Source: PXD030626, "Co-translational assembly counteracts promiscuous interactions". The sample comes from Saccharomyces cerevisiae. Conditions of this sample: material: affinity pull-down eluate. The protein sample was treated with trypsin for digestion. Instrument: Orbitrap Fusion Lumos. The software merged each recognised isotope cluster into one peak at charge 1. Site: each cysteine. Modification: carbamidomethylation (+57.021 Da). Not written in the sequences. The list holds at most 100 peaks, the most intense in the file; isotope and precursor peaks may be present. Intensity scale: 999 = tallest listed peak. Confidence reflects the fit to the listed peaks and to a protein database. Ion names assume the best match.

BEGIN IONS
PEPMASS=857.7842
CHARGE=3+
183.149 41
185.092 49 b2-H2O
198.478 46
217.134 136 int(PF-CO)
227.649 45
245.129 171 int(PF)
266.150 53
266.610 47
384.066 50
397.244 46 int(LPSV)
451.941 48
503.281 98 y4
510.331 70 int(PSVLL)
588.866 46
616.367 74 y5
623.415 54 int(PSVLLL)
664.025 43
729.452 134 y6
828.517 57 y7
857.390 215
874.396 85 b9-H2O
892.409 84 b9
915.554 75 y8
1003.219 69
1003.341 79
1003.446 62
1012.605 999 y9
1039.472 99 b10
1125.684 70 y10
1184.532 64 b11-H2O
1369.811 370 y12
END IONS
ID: TTEGGDIFAFYPFLPSVLLLNEK
Assignment confidence: strong
Chemical formula: C123H183N25O35 | Error: -0.0 ppm | Intensity explained: 76% | Bonds covered: 10 of 22 | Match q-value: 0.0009 | Species: Saccharomyces cerevisiae | Neutral mass: 2570.331 Da | Residues the ladder does not order: T1-A9, P12-F13, L20-K23